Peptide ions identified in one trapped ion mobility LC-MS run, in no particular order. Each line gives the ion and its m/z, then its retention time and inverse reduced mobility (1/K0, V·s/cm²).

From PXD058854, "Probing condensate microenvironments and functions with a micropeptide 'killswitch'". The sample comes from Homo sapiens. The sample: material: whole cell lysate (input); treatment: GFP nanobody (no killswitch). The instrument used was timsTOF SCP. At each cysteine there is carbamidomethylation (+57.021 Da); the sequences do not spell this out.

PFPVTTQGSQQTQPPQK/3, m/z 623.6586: 22.7 min, 1/K0 0.929
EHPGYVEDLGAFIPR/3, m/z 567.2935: 44.6 min, 1/K0 0.860
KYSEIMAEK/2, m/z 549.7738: 15.7 min, 1/K0 0.858
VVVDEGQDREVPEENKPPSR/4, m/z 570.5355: 17.3 min, 1/K0 0.897
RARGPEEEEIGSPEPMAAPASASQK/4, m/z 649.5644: 22.4 min, 1/K0 0.950
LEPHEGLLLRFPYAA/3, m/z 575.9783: 46.6 min, 1/K0 0.796
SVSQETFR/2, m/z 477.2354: 15.6 min, 1/K0 0.812
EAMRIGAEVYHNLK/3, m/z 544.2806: 27.8 min, 1/K0 0.831
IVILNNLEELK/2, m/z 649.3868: 45.3 min, 1/K0 0.989
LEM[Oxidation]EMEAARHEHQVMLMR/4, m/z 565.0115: 30.7 min, 1/K0 0.878
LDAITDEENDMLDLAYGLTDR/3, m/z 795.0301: 59.9 min, 1/K0 1.007
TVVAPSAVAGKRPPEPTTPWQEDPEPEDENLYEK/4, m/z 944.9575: 36.1 min, 1/K0 1.060
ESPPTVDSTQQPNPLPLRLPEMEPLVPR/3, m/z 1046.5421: 53.2 min, 1/K0 1.077
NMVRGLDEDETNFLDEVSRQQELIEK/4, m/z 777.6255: 47.8 min, 1/K0 0.976
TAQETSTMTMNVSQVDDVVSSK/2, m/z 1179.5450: 37.5 min, 1/K0 1.287
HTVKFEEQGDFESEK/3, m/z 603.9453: 19.2 min, 1/K0 0.881
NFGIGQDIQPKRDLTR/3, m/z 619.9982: 28.3 min, 1/K0 0.875
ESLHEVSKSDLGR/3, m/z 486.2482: 15.7 min, 1/K0 0.794
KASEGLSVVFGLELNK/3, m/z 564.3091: 46.1 min, 1/K0 0.854